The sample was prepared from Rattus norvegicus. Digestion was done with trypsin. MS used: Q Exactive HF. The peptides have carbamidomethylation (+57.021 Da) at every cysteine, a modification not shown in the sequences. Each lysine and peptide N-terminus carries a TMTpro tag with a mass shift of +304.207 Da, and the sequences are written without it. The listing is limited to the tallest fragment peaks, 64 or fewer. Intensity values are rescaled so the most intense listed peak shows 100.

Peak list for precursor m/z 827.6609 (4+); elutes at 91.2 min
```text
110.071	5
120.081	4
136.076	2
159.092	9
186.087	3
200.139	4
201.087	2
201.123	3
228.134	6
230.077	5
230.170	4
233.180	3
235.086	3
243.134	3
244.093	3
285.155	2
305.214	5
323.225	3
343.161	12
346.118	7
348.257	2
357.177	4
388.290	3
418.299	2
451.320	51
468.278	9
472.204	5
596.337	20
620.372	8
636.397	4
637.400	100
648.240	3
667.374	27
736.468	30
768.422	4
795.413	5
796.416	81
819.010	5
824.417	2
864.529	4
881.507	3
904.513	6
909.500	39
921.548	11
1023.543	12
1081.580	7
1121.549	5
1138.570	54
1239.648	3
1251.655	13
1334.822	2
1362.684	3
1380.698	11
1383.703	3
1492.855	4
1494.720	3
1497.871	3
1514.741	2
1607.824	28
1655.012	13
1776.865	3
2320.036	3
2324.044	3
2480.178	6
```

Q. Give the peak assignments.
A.
136.076,imm(Y)
159.092,imm(W)
186.087,internal GQ
200.139,internal IN-CO
201.087,internal AE
228.134,internal IN
230.077,internal ND
243.134,internal EI
244.093,internal EN
285.155,internal NLG
305.214,cleaved tag
343.161,internal IND
346.118,internal CGQ
357.177,internal EIN
451.320,y(1)
468.278,b(1)
472.204,internal EIND
596.337,b(2)
620.372,y(2)-NH3
637.400,y(2)
667.374,b(3)
736.468,y(3)
768.422,a(4)
796.416,b(4)
864.529,y(4)
881.507,a(5)
909.500,b(5)
921.548,y(5)
1023.543,b(6)
1081.580,y(6)
1121.549,b(7)-NH3
1138.570,b(7)
1239.648,y(8)
1251.655,b(8)
1362.684,b(9)-H2O
1380.698,b(9)
1383.703,y(10)
1514.741,y(11)
1607.824,b(11)
1776.865,b(13)-NH3

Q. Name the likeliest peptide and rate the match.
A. YQAEINDLENLGEMGSGTCGQVWK [0.99]

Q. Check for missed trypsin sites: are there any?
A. Count: 0.